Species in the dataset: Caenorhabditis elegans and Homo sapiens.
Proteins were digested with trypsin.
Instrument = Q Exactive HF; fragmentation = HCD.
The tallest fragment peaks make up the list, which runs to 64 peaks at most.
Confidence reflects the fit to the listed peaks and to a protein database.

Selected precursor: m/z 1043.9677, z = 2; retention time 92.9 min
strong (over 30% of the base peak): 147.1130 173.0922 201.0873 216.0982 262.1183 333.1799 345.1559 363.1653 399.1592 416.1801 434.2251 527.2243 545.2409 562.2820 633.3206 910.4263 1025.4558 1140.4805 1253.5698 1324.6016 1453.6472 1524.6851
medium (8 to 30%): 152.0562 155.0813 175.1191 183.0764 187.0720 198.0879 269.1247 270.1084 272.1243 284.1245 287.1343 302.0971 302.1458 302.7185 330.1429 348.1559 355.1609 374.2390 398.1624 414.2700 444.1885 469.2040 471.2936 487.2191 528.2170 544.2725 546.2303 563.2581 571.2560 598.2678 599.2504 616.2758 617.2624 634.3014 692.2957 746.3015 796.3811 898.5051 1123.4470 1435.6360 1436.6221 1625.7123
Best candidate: EAFNTAEALDDNYAQTGEK (99%)
Calculated mass: 2085.9127 Da; Bonds covered: 15 of 18; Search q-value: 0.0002; Protein: Monoglyceride lipase faah-4 (faah-4, Q9U217); Protein's organism: Caenorhabditis elegans; Measured neutral mass: 2085.921 Da; Residues the ladder does not order: E1-A2, N4-T5, G17-E18
Marked peaks: 434.2251: y4, 1140.4805: y10, 1324.6016: y12, 633.3206: y6, 1253.5698: y11, 201.0873: b2, 545.2409: b5-H2O, 216.0982: int. NT, 1453.6472: y13, 562.2820: y5, 262.1183: int. FN, 1524.6851: y14, 1025.4558: y9, 173.0922: a2, 910.4263: y8, 333.1799: y3, 147.1130: y1, 416.1801: int. NTAE, 363.1653: int. FNT, 345.1559: int. FNT-H2O, 796.3811: y7, 1435.6360: y13-H2O, 616.2758: b6-H2O, 617.2624: b6-NH3, 198.0879: int. NT-H2O, 348.1559: b3, 330.1429: b3-H2O, 444.1885: b4-H2O, 272.1243: int. AEA, 183.0764: b2-H2O, 187.0720: int. GE, 544.2725: y5-H2O, 746.3015: b7-NH3, 287.1343: int. NTA, 1123.4470: y10-NH3, 269.1247: int. NTA-H2O